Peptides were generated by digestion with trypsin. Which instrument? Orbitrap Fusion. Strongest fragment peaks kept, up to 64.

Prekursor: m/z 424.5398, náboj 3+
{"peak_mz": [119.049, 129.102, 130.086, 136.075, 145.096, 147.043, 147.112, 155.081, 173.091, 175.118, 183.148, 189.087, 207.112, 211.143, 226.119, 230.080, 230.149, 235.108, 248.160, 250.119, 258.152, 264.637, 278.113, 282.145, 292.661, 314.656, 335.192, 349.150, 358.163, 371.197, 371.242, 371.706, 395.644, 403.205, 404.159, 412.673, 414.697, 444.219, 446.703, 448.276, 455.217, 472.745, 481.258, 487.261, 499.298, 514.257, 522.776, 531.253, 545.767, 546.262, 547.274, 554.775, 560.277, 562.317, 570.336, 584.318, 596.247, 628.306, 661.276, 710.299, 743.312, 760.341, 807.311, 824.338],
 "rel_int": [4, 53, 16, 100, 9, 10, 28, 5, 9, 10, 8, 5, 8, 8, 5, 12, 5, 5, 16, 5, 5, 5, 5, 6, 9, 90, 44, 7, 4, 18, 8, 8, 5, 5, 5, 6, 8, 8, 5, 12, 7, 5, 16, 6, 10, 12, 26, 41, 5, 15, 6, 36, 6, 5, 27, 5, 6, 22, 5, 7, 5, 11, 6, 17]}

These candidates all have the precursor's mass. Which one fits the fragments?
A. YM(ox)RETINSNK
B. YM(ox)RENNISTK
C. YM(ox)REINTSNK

Option B: YM(ox)RENNISTK. Number of matched b and y ions: 6 for A, 12 for B and 6 for C.

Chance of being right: 99%
Matched peaks: 147.112 [y(1)] | 248.160 [y(2)] | 335.192 [y(3)] | 448.276 [y(4)] | 562.317 [y(5)] | 403.205 [y(7)²⁺] | 481.258 [y(8)²⁺] | 554.775 [y(9)²⁺] | 596.247 [b(4)] | 710.299 [b(5)] | 824.338 [b(6)] | 412.673 [b(6)²⁺] | 129.102 [y(1)-H2O] | 130.086 [y(1)-NH3] | 230.149 [y(2)-H2O] | 472.745 [y(8)-NH3²⁺] | 522.776 [y(9)-CH4SO²⁺] | 545.767 [y(9)-H2O²⁺] | 546.262 [y(9)-NH3²⁺] | 760.341 [b(6)-CH4SO] | 807.311 [b(6)-NH3] | 404.159 [b(6)-NH3²⁺] | 189.087 [int(ST)] | 136.075 [imm. Y]